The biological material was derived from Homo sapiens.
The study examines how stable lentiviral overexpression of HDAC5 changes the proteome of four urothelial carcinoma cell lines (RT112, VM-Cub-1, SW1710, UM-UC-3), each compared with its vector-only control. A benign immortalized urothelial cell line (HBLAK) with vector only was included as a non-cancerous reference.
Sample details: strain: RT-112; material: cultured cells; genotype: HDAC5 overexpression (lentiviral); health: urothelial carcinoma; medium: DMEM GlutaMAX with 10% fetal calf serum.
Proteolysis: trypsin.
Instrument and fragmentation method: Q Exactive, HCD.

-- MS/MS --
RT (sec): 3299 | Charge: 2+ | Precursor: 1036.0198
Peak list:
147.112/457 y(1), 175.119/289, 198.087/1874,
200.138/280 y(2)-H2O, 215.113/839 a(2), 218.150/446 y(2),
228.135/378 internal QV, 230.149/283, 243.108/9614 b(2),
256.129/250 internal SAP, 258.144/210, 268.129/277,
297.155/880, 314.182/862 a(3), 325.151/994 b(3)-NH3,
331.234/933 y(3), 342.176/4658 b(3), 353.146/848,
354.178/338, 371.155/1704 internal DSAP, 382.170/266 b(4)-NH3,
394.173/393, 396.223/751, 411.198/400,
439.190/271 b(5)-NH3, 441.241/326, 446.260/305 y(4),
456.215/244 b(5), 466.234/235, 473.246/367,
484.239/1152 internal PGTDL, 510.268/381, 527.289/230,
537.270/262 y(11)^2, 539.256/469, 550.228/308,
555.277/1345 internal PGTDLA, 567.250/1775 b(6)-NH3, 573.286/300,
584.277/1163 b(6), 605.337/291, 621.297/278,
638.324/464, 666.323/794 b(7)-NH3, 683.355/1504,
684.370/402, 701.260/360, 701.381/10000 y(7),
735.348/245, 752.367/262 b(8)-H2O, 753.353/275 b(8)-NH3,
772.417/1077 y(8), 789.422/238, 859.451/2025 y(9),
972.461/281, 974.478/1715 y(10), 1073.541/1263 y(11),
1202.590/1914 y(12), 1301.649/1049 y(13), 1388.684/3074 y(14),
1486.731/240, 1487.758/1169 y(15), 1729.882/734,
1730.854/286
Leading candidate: (cam)-GQVGGQVSVEVDSAPGTDLAK (uncertain)
Precursor neutral mass: 2070.025 Da